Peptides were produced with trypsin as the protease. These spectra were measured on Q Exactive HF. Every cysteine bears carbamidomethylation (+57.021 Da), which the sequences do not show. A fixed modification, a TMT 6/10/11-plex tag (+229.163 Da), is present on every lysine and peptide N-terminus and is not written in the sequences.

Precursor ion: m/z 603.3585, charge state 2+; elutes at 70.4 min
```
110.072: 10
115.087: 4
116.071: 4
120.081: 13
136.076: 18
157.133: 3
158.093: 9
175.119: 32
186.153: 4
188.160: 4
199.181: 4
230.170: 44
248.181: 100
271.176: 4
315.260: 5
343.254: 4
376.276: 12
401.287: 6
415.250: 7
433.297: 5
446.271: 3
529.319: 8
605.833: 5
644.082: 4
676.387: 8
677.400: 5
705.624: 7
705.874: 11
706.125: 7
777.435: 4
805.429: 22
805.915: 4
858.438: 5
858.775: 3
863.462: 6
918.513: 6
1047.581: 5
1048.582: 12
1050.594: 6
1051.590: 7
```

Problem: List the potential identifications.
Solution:
  LGEFELLR	99%

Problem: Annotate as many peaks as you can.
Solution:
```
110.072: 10 [none]
115.087: 4 [none]
116.071: 4 [none]
120.081: 13 [immonium F]
136.076: 18 [none]
157.133: 3 [none]
158.093: 9 [y1-NH3]
175.119: 32 [y1]
186.153: 4 [none]
188.160: 4 [none]
199.181: 4 [none]
230.170: 44 [whole tag]
248.181: 100 [none]
271.176: 4 [y2-NH3]
315.260: 5 [a1]
343.254: 4 [b1]
376.276: 12 [none]
401.287: 6 [y3]
415.250: 7 [none]
433.297: 5 [none]
446.271: 3 [none]
529.319: 8 [b3]
605.833: 5 [none]
644.082: 4 [none]
676.387: 8 [b4]
677.400: 5 [y5]
705.624: 7 [none]
705.874: 11 [none]
706.125: 7 [none]
777.435: 4 [a5]
805.429: 22 [b5]
805.915: 4 [none]
858.438: 5 [none]
858.775: 3 [none]
863.462: 6 [y7]
918.513: 6 [b6]
1047.581: 5 [none]
1048.582: 12 [none]
1050.594: 6 [none]
1051.590: 7 [none]
```